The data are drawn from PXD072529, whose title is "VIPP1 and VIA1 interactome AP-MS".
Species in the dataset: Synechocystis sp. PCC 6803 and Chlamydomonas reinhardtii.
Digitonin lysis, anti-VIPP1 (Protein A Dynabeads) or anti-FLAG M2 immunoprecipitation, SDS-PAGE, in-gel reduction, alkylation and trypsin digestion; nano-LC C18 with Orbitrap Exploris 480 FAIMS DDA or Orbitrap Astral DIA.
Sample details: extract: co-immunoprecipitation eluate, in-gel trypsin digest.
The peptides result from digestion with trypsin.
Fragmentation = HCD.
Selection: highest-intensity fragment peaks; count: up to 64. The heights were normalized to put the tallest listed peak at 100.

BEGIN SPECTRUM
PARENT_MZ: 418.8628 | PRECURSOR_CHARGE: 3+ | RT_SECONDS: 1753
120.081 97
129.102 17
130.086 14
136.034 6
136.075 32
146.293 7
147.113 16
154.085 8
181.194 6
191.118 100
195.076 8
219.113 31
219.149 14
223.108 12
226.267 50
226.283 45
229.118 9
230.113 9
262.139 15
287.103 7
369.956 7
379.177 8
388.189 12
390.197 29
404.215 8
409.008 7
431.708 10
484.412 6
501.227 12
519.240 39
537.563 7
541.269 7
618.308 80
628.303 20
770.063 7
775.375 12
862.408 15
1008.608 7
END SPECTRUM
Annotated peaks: 120.081 is F immonium, 136.075 is Y immonium, 628.303 is y6, 129.102 is y1-18, 147.113 is y1, 262.139 is y5-18^2+, 862.408 is y8, 130.086 is y1-17, 388.189 is y7^2+, 775.375 is y7, 431.708 is y8^2+, 230.113 is b2, 404.215 is y4, 541.269 is y5
Assignment: TQYSFSHDAAK
P(correct): 99%
Other candidates: nothing close
Formula: C55H79N15O19
Calculated monoisotopic mass: 1253.5677 Da
Error: -0.9 ppm
Matched intensity: 36%
Bonds covered: 7 of 10
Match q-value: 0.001
From protein: Formate--tetrahydrofolate ligase (CHLRE_13g566000v5, A0A2K3CZE0)
Observed mass: 1253.567 Da
Residues the ladder does not order: T1-Q2, D8-A10